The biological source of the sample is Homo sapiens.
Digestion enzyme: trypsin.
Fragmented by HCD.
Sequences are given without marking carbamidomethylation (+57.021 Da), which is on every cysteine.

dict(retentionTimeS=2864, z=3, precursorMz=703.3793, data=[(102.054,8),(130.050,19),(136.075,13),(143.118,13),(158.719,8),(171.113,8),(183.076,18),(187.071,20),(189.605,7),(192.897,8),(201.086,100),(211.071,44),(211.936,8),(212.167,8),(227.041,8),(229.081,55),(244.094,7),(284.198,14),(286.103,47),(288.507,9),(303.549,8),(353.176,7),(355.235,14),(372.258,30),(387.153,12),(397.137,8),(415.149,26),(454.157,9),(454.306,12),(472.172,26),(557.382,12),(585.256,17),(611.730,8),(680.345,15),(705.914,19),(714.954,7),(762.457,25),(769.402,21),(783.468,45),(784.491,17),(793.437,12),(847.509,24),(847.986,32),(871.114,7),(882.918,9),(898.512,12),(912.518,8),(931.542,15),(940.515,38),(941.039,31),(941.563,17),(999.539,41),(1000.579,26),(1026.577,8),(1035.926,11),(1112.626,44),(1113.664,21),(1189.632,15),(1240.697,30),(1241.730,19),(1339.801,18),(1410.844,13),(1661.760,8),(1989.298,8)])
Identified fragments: y(3) 372.258; y(5) 557.382; y(7) 783.468; y(8) 898.512; y(9) 999.539; y(10) 1112.626; y(11) 1240.697; y(13)(2+) 705.914; y(14)(2+) 762.457; y(16)(2+) 847.509; y(18)(2+) 940.515; b(2) 229.081; b(3) 286.103; b(4) 415.149; b(5) 472.172; b(6) 585.256; y(3)-17 355.235; y(18)-18(2+) 931.542; b(2)-18 211.071; b(4)-18 397.137; b(5)-18 454.157; a(1) 130.050; a(2) 201.086; a(4) 387.153; int(GL-28) 143.118; int(GL) 171.113; int(GE) 187.071; int(GEG) 244.094; int(GLL) 284.198; imm E 102.054
Peptide candidates:
  (ac)-DAGEGLLAVQITDPEGKPKK (99%)
Calculated mass: 2107.1161 Da | Mass error: -0.0 ppm | Protein: Filamin-A (FLNA, P21333) | Protein positions: 1574-1593 | Protein's organism: Homo sapiens | Order taken from the database: D1-A2, A8-V9, P14-E15, G16-K17, P18-K20